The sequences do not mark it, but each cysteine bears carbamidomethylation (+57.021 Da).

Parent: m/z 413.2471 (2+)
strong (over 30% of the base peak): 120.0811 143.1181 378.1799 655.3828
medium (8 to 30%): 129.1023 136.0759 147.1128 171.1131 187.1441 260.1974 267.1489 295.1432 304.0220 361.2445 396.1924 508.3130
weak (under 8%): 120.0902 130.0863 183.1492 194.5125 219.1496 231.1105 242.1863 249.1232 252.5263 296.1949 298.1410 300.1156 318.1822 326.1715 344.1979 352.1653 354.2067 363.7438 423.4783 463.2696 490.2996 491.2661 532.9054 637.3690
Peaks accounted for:
y1 +K	147.1128
y2 +I	260.1974
y3 +T	361.2445
y4 +F	508.3130
y5 +F	655.3828
b2 +AV	171.1131
b3 +F	318.1822
y1-18	129.1023
y1-17	130.0863
y2-18	242.1863
y4-18	490.2996
y5-18	637.3690
a2	143.1181
int. FT	249.1232
int. FF-28	267.1489
int. FF	295.1432
int. FFT-18	378.1799
int. FFT	396.1924
immonium F	120.0811
Possible peptides:
1. AVFFTIK [99%]
Chemical formula: C42H64N8O9; Monoisotopic mass: 824.4796 Da; Mass error: +0.0 ppm; Cleavages seen: 5 of 6; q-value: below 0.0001; Protein match: Type I restriction enzyme endonuclease subunit (hsdR, A0AAI8QI75); Position in protein: 962-968; Taxon: Helicobacter cinaedi

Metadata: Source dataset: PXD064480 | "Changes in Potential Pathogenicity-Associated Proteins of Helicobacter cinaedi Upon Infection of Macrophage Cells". Organism of origin: Helicobacter cinaedi CCUG 18818 = ATCC BAA-847. The protease here was trypsin. Instrument for these spectra: Q Exactive HF.